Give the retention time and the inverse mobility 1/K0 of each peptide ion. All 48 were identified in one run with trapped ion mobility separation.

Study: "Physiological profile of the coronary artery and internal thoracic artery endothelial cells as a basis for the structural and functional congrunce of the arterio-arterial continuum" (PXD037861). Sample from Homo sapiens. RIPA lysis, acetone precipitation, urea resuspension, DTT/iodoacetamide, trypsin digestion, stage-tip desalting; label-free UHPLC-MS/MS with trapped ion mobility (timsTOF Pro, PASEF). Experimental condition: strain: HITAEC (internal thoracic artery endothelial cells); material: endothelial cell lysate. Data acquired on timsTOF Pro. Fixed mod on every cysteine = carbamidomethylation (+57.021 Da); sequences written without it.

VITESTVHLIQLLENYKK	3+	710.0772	36.5	0.982
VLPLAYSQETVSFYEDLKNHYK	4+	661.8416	36.7	0.893
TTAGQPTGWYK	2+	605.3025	15.2	0.913
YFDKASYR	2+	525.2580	10.6	0.870
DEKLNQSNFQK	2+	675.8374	10.3	0.975
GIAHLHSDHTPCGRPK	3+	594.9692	7.5	0.865
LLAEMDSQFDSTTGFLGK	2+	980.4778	33.8	1.171
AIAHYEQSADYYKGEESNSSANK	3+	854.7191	13.3	1.043
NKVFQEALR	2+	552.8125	13.8	0.923
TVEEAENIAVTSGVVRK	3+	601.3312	20.5	0.919
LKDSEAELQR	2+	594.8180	9.1	0.930
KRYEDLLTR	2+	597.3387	13.2	0.952
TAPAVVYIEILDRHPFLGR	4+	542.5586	39.1	0.875
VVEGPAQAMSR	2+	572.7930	12.8	0.900
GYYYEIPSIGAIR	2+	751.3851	32.9	1.037
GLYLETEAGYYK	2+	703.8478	24.2	1.023
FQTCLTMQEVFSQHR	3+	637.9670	29.2	0.909
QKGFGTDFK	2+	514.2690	11.9	0.861
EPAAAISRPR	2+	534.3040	9.0	0.921
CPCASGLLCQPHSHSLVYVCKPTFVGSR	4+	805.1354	25.1	1.054
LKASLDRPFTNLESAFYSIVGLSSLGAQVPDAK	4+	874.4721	46.7	1.099
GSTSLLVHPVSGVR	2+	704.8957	18.7	1.038
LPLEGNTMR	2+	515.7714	15.9	0.863
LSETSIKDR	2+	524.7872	8.8	0.902
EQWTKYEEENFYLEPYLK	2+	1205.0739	33.5	1.268
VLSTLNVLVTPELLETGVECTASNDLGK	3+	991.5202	45.0	1.160
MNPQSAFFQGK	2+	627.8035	21.4	0.951
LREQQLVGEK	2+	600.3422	10.7	0.942
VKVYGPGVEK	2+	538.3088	10.5	0.903
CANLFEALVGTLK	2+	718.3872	44.8	1.052
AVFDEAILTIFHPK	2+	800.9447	40.8	1.133
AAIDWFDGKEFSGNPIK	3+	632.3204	32.4	0.867
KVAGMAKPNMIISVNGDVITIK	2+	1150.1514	29.8	1.273
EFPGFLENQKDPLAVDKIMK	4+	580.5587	32.8	0.885
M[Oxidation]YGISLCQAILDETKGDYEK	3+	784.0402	33.5	1.013
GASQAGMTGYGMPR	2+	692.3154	16.3	0.980
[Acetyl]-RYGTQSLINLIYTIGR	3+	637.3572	32.6	0.964
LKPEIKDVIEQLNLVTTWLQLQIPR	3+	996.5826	47.2	1.106
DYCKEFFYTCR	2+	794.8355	22.3	1.076
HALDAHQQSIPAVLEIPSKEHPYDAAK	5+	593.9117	23.2	0.960
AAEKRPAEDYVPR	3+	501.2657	10.2	0.865
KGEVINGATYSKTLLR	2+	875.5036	26.1	1.138
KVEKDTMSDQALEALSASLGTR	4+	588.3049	31.0	0.909
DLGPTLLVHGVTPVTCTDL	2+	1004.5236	37.9	1.207
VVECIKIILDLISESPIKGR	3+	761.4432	46.6	1.038
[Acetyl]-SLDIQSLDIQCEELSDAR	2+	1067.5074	36.8	1.245
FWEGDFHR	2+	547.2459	18.6	0.886
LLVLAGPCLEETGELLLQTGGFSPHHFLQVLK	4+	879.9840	46.7	1.089